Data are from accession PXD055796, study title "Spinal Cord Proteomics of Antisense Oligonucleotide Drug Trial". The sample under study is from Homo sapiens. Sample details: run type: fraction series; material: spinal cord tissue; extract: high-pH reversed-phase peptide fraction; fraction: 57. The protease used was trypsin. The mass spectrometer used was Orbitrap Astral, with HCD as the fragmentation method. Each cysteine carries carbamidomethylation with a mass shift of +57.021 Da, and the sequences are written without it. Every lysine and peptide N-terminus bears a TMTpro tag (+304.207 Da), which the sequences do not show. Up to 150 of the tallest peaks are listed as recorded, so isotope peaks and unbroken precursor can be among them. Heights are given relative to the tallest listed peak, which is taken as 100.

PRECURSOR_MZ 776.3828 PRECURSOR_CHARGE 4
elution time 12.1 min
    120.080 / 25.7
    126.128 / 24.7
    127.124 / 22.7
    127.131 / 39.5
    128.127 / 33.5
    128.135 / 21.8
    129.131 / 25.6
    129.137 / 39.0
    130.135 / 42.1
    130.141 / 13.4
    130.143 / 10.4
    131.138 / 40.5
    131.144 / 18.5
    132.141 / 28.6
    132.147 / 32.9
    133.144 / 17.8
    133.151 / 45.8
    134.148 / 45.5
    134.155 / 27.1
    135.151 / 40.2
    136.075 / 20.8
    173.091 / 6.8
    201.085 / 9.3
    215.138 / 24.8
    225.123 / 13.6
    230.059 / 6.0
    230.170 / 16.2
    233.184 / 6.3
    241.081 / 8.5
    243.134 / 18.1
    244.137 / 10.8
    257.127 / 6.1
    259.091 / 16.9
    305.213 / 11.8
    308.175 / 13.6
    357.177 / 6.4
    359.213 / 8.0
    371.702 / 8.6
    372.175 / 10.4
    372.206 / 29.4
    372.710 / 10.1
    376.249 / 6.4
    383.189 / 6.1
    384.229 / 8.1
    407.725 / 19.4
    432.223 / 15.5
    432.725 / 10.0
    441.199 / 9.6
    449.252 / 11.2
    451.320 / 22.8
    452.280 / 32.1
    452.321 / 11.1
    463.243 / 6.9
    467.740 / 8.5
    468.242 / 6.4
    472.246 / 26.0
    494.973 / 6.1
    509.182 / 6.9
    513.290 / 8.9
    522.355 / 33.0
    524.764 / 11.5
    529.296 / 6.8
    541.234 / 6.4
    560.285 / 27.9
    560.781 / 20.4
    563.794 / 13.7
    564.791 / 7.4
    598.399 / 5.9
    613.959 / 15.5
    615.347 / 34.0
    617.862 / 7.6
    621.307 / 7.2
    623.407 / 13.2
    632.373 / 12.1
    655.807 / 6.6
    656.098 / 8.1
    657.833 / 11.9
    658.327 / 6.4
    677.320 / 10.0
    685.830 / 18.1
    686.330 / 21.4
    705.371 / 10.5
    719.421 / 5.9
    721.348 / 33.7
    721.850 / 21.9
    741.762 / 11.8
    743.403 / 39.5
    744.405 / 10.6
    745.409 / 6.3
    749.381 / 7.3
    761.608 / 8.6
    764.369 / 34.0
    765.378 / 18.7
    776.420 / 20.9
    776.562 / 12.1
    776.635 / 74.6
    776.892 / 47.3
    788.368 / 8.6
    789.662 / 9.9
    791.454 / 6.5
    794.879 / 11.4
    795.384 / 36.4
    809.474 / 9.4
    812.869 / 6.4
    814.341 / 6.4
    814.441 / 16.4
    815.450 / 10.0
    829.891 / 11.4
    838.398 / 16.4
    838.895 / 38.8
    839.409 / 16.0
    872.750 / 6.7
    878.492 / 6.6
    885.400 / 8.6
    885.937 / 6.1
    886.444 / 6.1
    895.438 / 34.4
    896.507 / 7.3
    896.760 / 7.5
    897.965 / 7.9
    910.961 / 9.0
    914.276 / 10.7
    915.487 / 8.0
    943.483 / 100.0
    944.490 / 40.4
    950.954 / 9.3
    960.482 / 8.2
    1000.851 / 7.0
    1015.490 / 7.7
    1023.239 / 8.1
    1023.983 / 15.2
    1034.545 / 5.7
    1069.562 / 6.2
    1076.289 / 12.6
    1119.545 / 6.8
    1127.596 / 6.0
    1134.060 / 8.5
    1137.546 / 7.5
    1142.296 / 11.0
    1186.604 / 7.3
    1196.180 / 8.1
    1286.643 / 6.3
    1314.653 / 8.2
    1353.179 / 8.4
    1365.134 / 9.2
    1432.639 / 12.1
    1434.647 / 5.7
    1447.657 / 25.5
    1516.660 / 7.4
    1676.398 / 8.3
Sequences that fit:
1) FYQAELEELSFAEDTEECRK, firm, 99%
Modified residues: only the fixed ones
Chemical formula: C124[13C]14H210N28[15N]4O46S
Theoretical neutral mass: 3101.5149 Da
Precursor error: -4.1 ppm
Explained intensity: 49%
Bonds covered: 15 of 19
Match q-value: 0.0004
Interpreted peaks: 120.080 (immonium F); 126.128 (reporter ion); 127.124 (reporter ion); 127.131 (reporter ion); 128.127 (reporter ion); 128.135 (reporter ion); 129.131 (reporter ion); 129.137 (reporter ion); 130.135 (reporter ion); 130.141 (reporter ion); 130.143 (reporter ion); 131.138 (reporter ion); 131.144 (reporter ion); 132.141 (reporter ion); 132.147 (reporter ion); 133.144 (reporter ion); 133.151 (reporter ion); 134.148 (reporter ion); 134.155 (reporter ion); 135.151 (reporter ion); 136.075 (immonium Y); 305.213 (whole tag); 372.175 (int(ELE)); 384.229 (y3++); 451.320 (y1+); 452.280 (b1+); 452.321 (y1+ 13C); 563.794 (y6++); 615.347 (b2+); 621.307 (y7++); 677.320 (y8-NH3++); 685.830 (y8++); 686.330 (y8++ 13C); 721.348 (y9++); 721.850 (y9++ 13C); 743.403 (b3+); 744.405 (b3+ 13C); 745.409 (b3+ 13C2); 794.879 (y10++); 814.441 (b4+); 815.450 (b4+ 13C); 829.891 (y11-NH3++); 838.398 (y11++); 885.937 (y12-H2O++); 886.444 (y12-H2O++ 13C); 915.487 (a5+); 943.483 (b5+); 944.490 (b5+ 13C); 950.954 (y13-NH3++); 1023.983 (y14++); 1314.653 (b8+)